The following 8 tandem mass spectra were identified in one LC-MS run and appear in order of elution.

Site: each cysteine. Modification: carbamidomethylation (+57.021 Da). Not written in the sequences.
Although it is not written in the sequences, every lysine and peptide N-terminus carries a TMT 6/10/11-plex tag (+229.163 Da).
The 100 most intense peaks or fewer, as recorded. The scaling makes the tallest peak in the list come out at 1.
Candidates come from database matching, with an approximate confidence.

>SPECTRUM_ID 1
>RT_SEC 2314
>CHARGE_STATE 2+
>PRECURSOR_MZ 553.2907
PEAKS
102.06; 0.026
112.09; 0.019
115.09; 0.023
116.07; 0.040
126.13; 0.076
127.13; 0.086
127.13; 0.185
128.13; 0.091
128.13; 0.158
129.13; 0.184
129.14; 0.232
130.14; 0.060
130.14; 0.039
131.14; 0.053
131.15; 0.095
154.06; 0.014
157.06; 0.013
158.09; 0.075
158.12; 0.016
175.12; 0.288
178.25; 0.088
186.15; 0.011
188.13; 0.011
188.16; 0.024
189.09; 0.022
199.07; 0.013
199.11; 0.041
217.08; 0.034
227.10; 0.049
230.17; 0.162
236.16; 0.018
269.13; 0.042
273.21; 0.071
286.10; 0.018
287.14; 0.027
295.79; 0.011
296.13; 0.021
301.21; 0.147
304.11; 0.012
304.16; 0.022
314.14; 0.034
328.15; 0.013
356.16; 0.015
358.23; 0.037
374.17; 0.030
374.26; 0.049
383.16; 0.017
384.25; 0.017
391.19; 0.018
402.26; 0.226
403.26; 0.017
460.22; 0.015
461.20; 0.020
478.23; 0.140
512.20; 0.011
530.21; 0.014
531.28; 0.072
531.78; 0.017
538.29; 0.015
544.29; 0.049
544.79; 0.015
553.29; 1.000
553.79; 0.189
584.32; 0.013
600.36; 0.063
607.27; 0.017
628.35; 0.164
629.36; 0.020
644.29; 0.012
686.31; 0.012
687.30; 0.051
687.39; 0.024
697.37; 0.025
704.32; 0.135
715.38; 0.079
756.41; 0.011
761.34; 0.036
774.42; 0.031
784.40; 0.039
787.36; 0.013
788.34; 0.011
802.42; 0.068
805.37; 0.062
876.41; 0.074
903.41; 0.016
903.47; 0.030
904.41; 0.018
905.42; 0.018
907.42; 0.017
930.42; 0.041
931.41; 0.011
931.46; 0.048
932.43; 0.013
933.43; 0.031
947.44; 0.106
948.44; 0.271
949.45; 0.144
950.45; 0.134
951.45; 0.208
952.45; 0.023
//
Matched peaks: 102.06 imm. E, 112.09 imm. R-NH3, 126.13 tag reporter, 127.13 tag reporter, 127.13 tag reporter, 128.13 tag reporter, 128.13 tag reporter, 129.13 tag reporter, 129.14 tag reporter, 130.14 tag reporter, 130.14 tag reporter, 131.14 tag reporter, 131.15 tag reporter, 158.09 y1-NH3, 175.12 y1, 189.09 int. ES-CO, 199.07 int. ES-H2O, 199.11 int. TP, 217.08 int. ES, 227.10 int. PE, 230.17 cleaved tag, 273.21 a1, 286.10 int. ESS-H2O, 287.14 y2-NH3, 296.13 int. PES-H2O, 301.21 b1, 304.11 int. ESS, 304.16 y2, 314.14 int. PES, 328.15 int. TPE, 374.17 y3-NH3, 374.26 a2, 384.25 b2-H2O, 391.19 y3, 402.26 b2, 403.26 b2 13C, 460.22 y4-H2O, 461.20 y4-NH3, 478.23 y4, 530.21 int. PESSE, 544.29 precursor-H2O^2+, 544.79 precursor-H2O^2+ 13C, 553.29 precursor^2+, 553.79 precursor^2+ 13C, 600.36 a4, 607.27 y5, 628.35 b4, 629.36 b4 13C, 686.31 y6-H2O, 687.30 y6-NH3, 687.39 a5, 697.37 b5-H2O, 704.32 y6, 715.38 b5, 774.42 a6, 784.40 b6-H2O, 787.36 y7-H2O, 788.34 y7-NH3, 802.42 b6, 805.37 y7, 903.47 a7, 931.46 b7
Top candidate: ATPESSER (confidence 99%)

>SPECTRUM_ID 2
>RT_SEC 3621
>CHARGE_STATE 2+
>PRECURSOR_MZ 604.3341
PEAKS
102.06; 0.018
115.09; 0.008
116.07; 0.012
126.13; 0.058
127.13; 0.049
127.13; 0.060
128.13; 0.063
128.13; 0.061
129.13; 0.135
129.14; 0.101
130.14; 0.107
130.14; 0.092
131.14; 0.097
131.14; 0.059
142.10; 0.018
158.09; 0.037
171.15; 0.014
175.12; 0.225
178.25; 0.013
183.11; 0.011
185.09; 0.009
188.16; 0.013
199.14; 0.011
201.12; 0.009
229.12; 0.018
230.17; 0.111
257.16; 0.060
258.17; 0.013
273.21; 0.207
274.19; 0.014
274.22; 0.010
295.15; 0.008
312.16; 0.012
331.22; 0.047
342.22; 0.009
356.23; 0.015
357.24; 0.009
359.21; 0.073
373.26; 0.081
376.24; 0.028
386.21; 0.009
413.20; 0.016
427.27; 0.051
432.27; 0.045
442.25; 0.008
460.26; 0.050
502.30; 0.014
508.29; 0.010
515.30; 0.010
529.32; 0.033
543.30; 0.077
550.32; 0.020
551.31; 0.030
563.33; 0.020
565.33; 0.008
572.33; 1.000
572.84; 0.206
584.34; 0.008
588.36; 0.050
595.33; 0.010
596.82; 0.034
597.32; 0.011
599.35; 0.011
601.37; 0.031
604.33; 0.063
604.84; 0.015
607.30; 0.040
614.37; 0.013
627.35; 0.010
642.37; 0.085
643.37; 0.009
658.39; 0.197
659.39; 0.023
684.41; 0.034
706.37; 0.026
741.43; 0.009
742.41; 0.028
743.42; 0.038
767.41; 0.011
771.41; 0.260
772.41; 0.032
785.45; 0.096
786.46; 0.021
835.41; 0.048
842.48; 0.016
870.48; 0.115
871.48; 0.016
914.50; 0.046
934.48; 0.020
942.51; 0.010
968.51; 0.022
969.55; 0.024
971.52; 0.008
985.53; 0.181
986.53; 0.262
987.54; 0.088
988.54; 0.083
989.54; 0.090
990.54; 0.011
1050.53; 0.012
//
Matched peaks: 102.06 imm. E, 126.13 tag reporter, 127.13 tag reporter, 127.13 tag reporter, 128.13 tag reporter, 128.13 tag reporter, 129.13 tag reporter, 129.14 tag reporter, 130.14 tag reporter, 130.14 tag reporter, 131.14 tag reporter, 131.14 tag reporter, 158.09 y1-NH3, 175.12 y1, 230.17 cleaved tag, 257.16 y2-NH3, 274.19 y2, 331.22 a1, 356.23 y3-NH3, 359.21 b1, 373.26 y3, 432.27 a2, 442.25 b2-H2O, 460.26 b2, 502.30 y4, 543.30 b3-CH4SO, 572.33 precursor-CH4SO^2+, 572.84 precursor-CH4SO^2+ 13C, 584.34 y5-NH3, 595.33 precursor-H2O^2+, 601.37 y5, 604.33 precursor^2+, 604.84 precursor^2+ 13C, 607.30 b3, 642.37 b4-CH4SO, 643.37 b4-CH4SO 13C, 684.41 y6-CH4SO, 706.37 b4, 771.41 b5-CH4SO, 772.41 b5-CH4SO 13C, 785.45 y7-CH4SO, 786.46 y7-CH4SO 13C, 835.41 b5, 870.48 b6-CH4SO, 871.48 b6-CH4SO 13C, 934.48 b6, 969.55 b7-CH4SO
Top candidate: ETM(+15.99)VEVVR (confidence 99%)

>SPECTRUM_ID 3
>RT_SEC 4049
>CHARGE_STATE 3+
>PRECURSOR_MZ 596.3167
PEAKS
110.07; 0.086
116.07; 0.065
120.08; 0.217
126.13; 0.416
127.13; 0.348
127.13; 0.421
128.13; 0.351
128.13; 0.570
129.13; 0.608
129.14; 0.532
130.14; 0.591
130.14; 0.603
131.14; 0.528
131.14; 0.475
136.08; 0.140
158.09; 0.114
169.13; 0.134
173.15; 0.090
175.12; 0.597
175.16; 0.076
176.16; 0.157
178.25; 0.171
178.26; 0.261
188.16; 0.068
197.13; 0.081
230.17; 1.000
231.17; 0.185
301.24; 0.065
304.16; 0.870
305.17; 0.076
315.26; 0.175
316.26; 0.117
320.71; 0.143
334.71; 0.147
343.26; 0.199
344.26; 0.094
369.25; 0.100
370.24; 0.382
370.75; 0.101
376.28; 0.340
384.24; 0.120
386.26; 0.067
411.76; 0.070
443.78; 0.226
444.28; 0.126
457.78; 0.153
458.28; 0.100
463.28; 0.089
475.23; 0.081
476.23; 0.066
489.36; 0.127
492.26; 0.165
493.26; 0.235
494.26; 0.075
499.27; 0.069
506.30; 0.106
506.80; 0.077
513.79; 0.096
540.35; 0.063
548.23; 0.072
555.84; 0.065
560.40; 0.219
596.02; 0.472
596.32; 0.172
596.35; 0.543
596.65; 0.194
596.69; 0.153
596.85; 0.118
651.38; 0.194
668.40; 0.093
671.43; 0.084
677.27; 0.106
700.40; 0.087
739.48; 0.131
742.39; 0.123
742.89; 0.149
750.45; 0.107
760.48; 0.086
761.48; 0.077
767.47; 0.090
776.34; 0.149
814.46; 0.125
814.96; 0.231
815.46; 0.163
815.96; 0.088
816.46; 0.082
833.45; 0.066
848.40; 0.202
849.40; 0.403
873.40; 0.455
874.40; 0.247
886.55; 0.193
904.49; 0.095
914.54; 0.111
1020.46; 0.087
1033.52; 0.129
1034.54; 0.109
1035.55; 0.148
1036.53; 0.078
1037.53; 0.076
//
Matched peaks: 120.08 imm. F, 126.13 tag reporter, 127.13 tag reporter, 127.13 tag reporter, 128.13 tag reporter, 128.13 tag reporter, 129.13 tag reporter, 129.14 tag reporter, 130.14 tag reporter, 130.14 tag reporter, 131.14 tag reporter, 131.14 tag reporter, 158.09 y1-NH3, 175.12 y1, 230.17 cleaved tag, 231.17 cleaved tag 13C, 304.16 y2, 305.17 y2 13C, 334.71 b4^2+, 384.24 b5^2+, 457.78 b6^2+, 458.28 b6^2+ 13C, 506.30 b7^2+, 506.80 b7^2+ 13C, 540.35 b3, 548.23 y4, 555.84 b8^2+, 651.38 b4-NH3, 668.40 b4, 677.27 y5, 739.48 a5, 742.39 b11^2+, 742.89 b11^2+ 13C, 750.45 b5-NH3, 767.47 b5, 776.34 y6, 873.40 y7, 874.40 y7 13C, 886.55 a6, 914.54 b6, 1020.46 y8
Top candidate: RPGQVFPVEEDER (confidence 99%)

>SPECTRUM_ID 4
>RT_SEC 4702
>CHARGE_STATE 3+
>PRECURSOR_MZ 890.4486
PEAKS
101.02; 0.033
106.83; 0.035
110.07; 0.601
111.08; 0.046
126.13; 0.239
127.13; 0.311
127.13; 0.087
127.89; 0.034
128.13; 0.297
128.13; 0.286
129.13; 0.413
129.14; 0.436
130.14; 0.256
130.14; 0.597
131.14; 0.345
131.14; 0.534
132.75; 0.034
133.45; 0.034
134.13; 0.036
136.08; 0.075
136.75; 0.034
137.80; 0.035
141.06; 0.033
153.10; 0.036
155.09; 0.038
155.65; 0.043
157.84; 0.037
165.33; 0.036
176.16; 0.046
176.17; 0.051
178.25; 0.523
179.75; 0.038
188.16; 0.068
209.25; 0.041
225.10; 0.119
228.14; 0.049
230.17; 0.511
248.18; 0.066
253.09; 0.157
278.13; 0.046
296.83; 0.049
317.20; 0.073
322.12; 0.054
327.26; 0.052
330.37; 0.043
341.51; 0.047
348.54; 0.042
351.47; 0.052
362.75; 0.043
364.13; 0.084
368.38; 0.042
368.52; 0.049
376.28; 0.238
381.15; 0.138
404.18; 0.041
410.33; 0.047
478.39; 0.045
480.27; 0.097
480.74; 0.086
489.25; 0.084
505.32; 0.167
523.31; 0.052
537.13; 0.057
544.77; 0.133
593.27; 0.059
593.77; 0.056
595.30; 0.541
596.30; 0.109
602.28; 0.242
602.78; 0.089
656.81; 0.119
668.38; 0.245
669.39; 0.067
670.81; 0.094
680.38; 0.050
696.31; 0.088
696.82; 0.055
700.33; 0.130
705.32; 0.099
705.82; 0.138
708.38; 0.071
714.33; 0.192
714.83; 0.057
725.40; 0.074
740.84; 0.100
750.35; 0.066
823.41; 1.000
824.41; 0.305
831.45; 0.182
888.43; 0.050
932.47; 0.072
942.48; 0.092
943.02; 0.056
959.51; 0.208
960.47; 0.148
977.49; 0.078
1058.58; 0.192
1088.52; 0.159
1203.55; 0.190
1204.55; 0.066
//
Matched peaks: 110.07 imm. H, 111.08 imm. H 13C, 126.13 tag reporter, 127.13 tag reporter, 127.13 tag reporter, 128.13 tag reporter, 128.13 tag reporter, 129.13 tag reporter, 129.14 tag reporter, 130.14 tag reporter, 130.14 tag reporter, 131.14 tag reporter, 131.14 tag reporter, 136.08 imm. Y, 225.10 int. HS, 228.14 int. VQ, 230.17 cleaved tag, 253.09 int. DH, 317.20 b1, 376.28 y1, 381.15 int. DHQ, 480.27 b2, 480.74 b6^2+, 505.32 y2, 544.77 b7^2+, 593.27 b8-H2O^2+, 593.77 b8-NH3^2+, 595.30 b3, 596.30 b3 13C, 602.28 b8^2+, 602.78 b8^2+ 13C, 668.38 y3, 669.39 y3 13C, 670.81 b9^2+, 680.38 a4, 705.32 b10-H2O^2+, 705.82 b10-H2O^2+ 13C, 708.38 b4, 714.33 b10^2+, 714.83 b10^2+ 13C, 740.84 b11-H2O^2+, 823.41 b5, 824.41 b5 13C, 831.45 y4, 932.47 a6, 942.48 y5-NH3, 959.51 y5, 960.47 b6, 1058.58 y6, 1088.52 b7, 1203.55 b8, 1204.55 b8 13C
Top candidate: SYDLDHQDHSALVQYYEK (confidence 99%)

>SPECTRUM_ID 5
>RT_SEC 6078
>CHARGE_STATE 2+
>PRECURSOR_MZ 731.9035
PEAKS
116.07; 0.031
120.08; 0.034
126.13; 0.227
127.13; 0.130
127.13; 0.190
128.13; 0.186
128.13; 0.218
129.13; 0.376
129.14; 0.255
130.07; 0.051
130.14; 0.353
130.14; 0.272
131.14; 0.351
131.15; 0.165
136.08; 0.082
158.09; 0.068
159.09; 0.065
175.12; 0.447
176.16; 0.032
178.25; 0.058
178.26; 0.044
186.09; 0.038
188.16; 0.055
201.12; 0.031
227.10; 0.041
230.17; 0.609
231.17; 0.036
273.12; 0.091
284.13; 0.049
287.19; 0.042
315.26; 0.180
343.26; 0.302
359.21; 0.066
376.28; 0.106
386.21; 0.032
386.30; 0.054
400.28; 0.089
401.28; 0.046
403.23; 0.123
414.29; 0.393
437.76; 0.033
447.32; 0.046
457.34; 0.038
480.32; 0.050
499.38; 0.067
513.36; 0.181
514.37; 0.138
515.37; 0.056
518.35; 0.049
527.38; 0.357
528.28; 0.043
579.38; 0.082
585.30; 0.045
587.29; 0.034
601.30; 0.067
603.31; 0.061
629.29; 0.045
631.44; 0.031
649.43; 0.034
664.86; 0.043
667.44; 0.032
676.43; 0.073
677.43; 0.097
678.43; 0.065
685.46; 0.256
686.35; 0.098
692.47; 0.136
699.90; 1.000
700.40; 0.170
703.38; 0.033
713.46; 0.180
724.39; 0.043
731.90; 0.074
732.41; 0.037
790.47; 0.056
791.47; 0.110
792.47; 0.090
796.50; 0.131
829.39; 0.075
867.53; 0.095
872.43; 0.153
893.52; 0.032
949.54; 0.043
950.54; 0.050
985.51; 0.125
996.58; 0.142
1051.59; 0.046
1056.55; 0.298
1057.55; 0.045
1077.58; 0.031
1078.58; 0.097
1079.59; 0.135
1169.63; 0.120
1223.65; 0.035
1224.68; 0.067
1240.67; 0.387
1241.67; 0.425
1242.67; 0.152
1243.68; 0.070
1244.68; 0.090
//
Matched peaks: 126.13 tag reporter, 127.13 tag reporter, 127.13 tag reporter, 128.13 tag reporter, 128.13 tag reporter, 129.13 tag reporter, 129.14 tag reporter, 130.14 tag reporter, 130.14 tag reporter, 131.14 tag reporter, 131.15 tag reporter, 158.09 y1-NH3, 159.09 imm. W, 175.12 y1, 230.17 cleaved tag, 231.17 cleaved tag 13C, 273.12 y2-NH3, 315.26 a1, 343.26 b1, 386.21 y3-NH3, 386.30 a2, 403.23 y3, 414.29 b2, 499.38 a3, 527.38 b3, 585.30 y5-H2O, 603.31 y5, 685.46 a4, 686.35 y6-CH4SO, 699.90 precursor-CH4SO^2+, 700.40 precursor-CH4SO^2+ 13C, 713.46 b4, 731.90 precursor^2+, 732.41 precursor^2+ 13C, 796.50 b5-CH4SO, 867.53 b6-CH4SO, 872.43 y7-CH4SO, 985.51 y8-CH4SO, 996.58 b7-CH4SO, 1056.55 y9-CH4SO, 1057.55 y9-CH4SO 13C
Top candidate: LALWM(+15.99)AEIDR (confidence 99%)

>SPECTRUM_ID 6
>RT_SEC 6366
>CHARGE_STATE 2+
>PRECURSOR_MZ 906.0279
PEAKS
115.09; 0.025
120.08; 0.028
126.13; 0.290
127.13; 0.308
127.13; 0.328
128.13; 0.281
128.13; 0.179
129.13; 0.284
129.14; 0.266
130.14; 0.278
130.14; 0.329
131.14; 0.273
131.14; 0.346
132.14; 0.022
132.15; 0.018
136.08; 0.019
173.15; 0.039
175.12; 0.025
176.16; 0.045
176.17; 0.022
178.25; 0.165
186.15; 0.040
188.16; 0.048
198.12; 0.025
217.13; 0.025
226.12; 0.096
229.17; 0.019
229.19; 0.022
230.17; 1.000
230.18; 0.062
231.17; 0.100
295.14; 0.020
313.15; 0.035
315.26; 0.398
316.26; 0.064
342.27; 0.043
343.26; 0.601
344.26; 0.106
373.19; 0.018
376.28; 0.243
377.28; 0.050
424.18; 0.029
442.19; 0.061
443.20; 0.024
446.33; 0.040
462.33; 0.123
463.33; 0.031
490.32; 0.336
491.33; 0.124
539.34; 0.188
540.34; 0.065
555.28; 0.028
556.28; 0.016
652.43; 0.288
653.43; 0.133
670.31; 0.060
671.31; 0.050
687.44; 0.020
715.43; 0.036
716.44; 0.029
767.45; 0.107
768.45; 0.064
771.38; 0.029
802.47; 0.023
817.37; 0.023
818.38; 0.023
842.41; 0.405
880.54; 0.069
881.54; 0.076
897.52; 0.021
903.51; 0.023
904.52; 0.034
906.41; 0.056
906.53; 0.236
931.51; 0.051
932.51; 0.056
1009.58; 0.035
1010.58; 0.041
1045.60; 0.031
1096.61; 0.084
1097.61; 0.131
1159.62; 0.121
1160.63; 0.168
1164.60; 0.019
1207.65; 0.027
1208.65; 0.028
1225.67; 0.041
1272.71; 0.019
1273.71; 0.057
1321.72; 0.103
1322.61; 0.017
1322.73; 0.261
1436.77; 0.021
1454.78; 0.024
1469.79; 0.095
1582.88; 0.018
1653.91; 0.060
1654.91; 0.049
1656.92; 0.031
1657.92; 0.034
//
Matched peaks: 120.08 imm. F, 126.13 tag reporter, 127.13 tag reporter, 127.13 tag reporter, 128.13 tag reporter, 128.13 tag reporter, 129.13 tag reporter, 129.14 tag reporter, 130.14 tag reporter, 130.14 tag reporter, 131.14 tag reporter, 131.14 tag reporter, 132.14 tag reporter 13C, 132.15 tag reporter 13C, 136.08 imm. Y, 198.12 int. PQ-CO, 226.12 int. PQ, 230.17 cleaved tag, 231.17 cleaved tag 13C, 295.14 int. PQS-H2O, 313.15 int. PQS, 315.26 a1, 316.26 a1 13C, 343.26 b1, 344.26 b1 13C, 373.19 int. FPQ, 376.28 y1, 377.28 y1 13C, 442.19 int. PQSE, 443.20 int. PQSE 13C, 462.33 a2, 463.33 a2 13C, 490.32 b2, 491.33 b2 13C, 539.34 y2, 540.34 y2 13C, 555.28 int. PQSEL, 556.28 int. PQSEL 13C, 652.43 y3, 653.43 y3 13C, 670.31 int. PQSELD, 671.31 int. PQSELD 13C, 687.44 a4, 715.43 b4, 716.44 b4 13C, 767.45 y4, 768.45 y4 13C, 802.47 b5, 880.54 y5, 881.54 y5 13C, 903.51 a6, 931.51 b6, 932.51 b6 13C, 1009.58 y6, 1010.58 y6 13C, 1096.61 y7, 1159.62 b8, 1160.63 b8 13C, 1207.65 y8-NH3, 1208.65 y8-NH3 13C, 1272.71 b9, 1321.72 y9
Top candidate: IFPQSELDLYK (confidence 99%)

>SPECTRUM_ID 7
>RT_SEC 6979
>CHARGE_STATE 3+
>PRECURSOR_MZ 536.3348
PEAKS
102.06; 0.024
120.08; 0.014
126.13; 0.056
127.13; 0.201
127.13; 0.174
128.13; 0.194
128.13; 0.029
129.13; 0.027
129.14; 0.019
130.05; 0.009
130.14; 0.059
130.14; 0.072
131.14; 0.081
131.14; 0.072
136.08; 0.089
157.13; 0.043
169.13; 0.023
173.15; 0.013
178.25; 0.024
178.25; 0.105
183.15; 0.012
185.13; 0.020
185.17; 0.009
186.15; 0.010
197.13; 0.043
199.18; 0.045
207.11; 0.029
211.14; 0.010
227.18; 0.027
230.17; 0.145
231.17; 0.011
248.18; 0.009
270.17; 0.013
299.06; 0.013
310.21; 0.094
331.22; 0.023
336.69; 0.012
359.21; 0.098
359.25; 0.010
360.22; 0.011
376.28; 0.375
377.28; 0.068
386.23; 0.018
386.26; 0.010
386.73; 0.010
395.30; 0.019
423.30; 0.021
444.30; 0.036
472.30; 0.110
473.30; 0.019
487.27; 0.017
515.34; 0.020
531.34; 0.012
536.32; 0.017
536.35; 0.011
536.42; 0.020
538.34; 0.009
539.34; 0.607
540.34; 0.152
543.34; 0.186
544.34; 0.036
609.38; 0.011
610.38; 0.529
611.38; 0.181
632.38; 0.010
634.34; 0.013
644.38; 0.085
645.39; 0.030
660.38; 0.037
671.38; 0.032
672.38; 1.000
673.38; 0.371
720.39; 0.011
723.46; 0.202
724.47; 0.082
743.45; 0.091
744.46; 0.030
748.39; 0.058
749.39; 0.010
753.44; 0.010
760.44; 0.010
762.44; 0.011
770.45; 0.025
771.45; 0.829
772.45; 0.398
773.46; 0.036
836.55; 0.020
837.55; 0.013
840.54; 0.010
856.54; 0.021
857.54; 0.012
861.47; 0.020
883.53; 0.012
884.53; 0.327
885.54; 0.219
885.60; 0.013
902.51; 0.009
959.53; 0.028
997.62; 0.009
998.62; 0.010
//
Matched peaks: 102.06 imm. E, 126.13 tag reporter, 127.13 tag reporter, 127.13 tag reporter, 128.13 tag reporter, 128.13 tag reporter, 129.13 tag reporter, 129.14 tag reporter, 130.14 tag reporter, 130.14 tag reporter, 131.14 tag reporter, 131.14 tag reporter, 136.08 imm. Y, 157.13 int. LA-CO, 185.13 int. LA, 199.18 int. LL-CO, 227.18 int. LL, 230.17 cleaved tag, 231.17 cleaved tag 13C, 270.17 y2^2+, 331.22 a1, 359.21 b1, 359.25 y1-NH3, 360.22 b1 13C, 376.28 y1, 377.28 y1 13C, 444.30 a2, 472.30 b2, 473.30 b2 13C, 515.34 a3, 539.34 y2, 540.34 y2 13C, 543.34 b3, 544.34 b3 13C, 610.38 y3, 611.38 y3 13C, 644.38 a4, 645.39 a4 13C, 672.38 b4, 673.38 b4 13C, 723.46 y4, 724.47 y4 13C, 743.45 a5, 744.46 a5 13C, 753.44 b5-H2O, 771.45 b5, 772.45 b5 13C, 836.55 y5, 837.55 y5 13C, 856.54 a6, 857.54 a6 13C, 884.53 b6, 885.54 b6 13C, 997.62 b7, 998.62 b7 13C
Top candidate: ELAEVLLAYK (confidence 99%)

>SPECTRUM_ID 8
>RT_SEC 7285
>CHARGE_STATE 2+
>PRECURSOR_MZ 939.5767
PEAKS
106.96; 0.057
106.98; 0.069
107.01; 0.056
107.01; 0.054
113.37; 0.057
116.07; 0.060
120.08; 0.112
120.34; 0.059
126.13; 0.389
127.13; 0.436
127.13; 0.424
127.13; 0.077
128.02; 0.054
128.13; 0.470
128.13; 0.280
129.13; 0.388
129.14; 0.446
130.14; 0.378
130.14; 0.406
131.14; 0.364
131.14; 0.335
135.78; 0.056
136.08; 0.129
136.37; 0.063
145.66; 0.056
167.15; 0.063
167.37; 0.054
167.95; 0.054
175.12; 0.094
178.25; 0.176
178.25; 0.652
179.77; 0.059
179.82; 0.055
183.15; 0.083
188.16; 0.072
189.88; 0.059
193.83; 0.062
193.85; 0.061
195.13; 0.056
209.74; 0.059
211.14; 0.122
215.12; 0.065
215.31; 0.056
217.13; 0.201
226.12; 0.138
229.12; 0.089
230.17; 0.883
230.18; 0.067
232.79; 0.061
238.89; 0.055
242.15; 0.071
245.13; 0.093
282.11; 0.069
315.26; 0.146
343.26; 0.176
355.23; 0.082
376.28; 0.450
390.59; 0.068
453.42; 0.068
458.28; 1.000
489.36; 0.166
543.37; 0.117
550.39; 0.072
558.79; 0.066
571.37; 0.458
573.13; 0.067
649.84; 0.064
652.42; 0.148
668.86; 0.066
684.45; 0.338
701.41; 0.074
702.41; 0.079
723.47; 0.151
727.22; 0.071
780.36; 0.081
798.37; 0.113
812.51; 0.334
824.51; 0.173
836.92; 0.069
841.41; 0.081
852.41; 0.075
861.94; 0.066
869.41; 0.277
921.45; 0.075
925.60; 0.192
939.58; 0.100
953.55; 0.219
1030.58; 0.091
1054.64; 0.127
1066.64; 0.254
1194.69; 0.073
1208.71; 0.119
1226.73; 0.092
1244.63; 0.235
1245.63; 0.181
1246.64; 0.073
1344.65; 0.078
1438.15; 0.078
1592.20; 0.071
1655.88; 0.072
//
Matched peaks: 126.13 tag reporter, 127.13 tag reporter, 127.13 tag reporter, 127.13 tag reporter, 128.13 tag reporter, 128.13 tag reporter, 129.13 tag reporter, 129.14 tag reporter, 130.14 tag reporter, 130.14 tag reporter, 131.14 tag reporter, 131.14 tag reporter, 136.08 imm. Y, 229.12 int. DI, 230.17 cleaved tag, 242.15 int. LQ, 315.26 a1, 343.26 b1, 355.23 int. ILQ, 376.28 y1, 458.28 b2, 489.36 y2, 543.37 a3, 571.37 b3, 652.42 y3, 684.45 b4, 723.47 y4, 812.51 b5, 824.51 y5, 925.60 b6, 939.58 precursor^2+, 953.55 y6, 1054.64 b7, 1066.64 y7, 1194.69 y8, 1208.71 b9-H2O, 1226.73 b9
Top candidate: IDILQIETAYLK (confidence 99%)

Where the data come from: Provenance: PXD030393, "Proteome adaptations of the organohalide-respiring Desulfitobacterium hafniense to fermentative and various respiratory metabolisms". The analysed material came from Desulfitobacterium hafniense DCB-2. Experimental condition: strain: DCB-2; material: cells; extract: OFF-Gel peptide fraction; fraction: 02. The digest was prepared with trypsin. Spectra were recorded on Orbitrap Fusion Lumos using HCD fragmentation.